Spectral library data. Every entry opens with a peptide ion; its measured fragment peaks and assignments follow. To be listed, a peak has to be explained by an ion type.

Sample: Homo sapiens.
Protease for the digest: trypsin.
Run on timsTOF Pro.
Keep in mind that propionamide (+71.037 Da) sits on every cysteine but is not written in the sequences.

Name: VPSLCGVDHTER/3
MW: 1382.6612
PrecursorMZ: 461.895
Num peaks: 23
271.636 66 y4++
405.212 353 y3+
428.872 214 y11+++
444.230 101 internal LCGV
485.211 173 y8-H2O++
494.221 595 y8++
541.762 86 y9-H2O++
542.268 999 y4+
550.765 159 y9++
585.271 98 y10-H2O++
594.280 501 y10++
628.304 84 b6+
642.805 183 y11++
657.297 652 y5+
739.338 82 y6-NH3+
756.359 237 y6+
796.367 91 y7-NH3+
813.385 918 y7+
969.419 151 y8-H2O+
970.400 84 y8-NH3+
987.430 793 y8+
1100.518 132 y9+
1187.548 116 y10+
Est. probability: 99%

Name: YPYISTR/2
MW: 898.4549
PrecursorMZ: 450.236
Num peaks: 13
261.125 52 b2+
346.174 55 y3-NH3+
363.200 163 y3+
368.705 57 y6++
424.188 16 b3+
458.272 39 y4-H2O+
459.256 21 y4-NH3+
476.283 435 y4+
621.338 19 y5-H2O+
622.323 33 y5-NH3+
639.347 999 y5+
719.371 27 y6-NH3+
736.401 498 y6+
Est. probability: 95%

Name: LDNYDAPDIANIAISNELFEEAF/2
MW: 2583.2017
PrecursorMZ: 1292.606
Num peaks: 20
366.172 326 y3+
477.201 361 y4-H2O+
495.199 287 y4+
621.255 207 b5+
624.255 259 y5-H2O+
642.285 331 y5+
674.289 411 b6-H2O+
675.264 381 b6-NH3+
692.289 983 b6+
904.372 334 b8+
999.431 257 b9-H2O+
1017.458 836 b9+
1085.473 897 y9+
1088.487 378 b10+
1198.552 270 y10+
1269.588 337 y11+
1315.615 999 b12+
1386.642 395 b13+
1499.733 251 b14+
1500.747 334 b14+ iso1
Est. probability: 99%